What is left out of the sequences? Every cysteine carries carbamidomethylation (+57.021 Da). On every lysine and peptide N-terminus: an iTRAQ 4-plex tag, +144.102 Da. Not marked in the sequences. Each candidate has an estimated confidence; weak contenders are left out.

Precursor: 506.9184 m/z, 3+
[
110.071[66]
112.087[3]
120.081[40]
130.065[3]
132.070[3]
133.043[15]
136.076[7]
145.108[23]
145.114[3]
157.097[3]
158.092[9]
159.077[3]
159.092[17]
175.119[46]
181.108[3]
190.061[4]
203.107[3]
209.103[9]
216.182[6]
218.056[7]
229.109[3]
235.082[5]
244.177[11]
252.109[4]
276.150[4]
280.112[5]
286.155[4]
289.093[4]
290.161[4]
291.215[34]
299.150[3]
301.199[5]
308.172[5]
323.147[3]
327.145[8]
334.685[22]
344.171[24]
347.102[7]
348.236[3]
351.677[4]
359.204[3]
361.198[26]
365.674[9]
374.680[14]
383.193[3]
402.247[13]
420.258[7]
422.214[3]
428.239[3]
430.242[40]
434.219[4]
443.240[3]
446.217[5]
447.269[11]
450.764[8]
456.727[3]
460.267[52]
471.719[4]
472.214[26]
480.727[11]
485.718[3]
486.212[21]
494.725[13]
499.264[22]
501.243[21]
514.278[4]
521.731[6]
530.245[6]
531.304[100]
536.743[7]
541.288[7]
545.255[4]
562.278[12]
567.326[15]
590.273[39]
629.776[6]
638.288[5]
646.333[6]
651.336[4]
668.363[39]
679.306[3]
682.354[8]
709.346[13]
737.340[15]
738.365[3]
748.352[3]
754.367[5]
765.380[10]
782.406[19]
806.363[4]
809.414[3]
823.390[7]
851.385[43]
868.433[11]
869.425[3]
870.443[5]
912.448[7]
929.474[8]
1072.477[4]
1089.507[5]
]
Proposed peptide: VGECFNHAVWR (99%)
Chemical formula: C65[13C]3H99N20[15N]O17S
Cleavages seen: 10 of 10
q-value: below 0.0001
Species: Mus musculus
Order not fixed by the main ion series: none
Annotated peaks:
175.12 y(1)
361.20 y(2)
460.27 y(3)
531.30 y(4)
668.36 y(5)
334.69 y(5)(2+)
782.41 y(6)
929.47 y(7)
1089.51 y(8)
545.26 y(8)(2+)
638.29 y(10)(2+)
244.18 b(1)
301.20 b(2)
430.24 b(3)
590.27 b(4)
737.34 b(5)
851.39 b(6)
494.73 b(7)(2+)
530.25 b(8)(2+)
158.09 y(1)-17
344.17 y(2)-17
443.24 y(3)-17
514.28 y(4)-17
651.34 y(5)-17
765.38 y(6)-17
383.19 y(6)-17(2+)
912.45 y(7)-17
456.73 y(7)-17(2+)
1072.48 y(8)-17
536.74 y(8)-17(2+)
629.78 y(10)-17(2+)
485.72 b(7)-18(2+)
486.21 b(7)-17(2+)
521.73 b(8)-17(2+)
216.18 a(1)
402.25 a(3)
562.28 a(4)
709.35 a(5)
823.39 a(6)
501.24 prec-17(3+)
181.11 int HA-28
209.10 int HA
252.11 int NH
286.16 int VW
308.17 int HAV
323.15 int NHA
347.10 int GEC
422.21 int NHAV
110.07 immonium H
112.09 immonium R-17
120.08 immonium F
133.04 immonium C(cam)
159.09 immonium W
145.11 cleaved tag

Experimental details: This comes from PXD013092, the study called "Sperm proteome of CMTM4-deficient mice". Biological source: Mus musculus. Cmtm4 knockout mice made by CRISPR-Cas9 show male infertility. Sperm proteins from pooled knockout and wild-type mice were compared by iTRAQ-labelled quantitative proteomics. The enzyme used for digestion was trypsin. For these measurements the instrument was Q Exactive.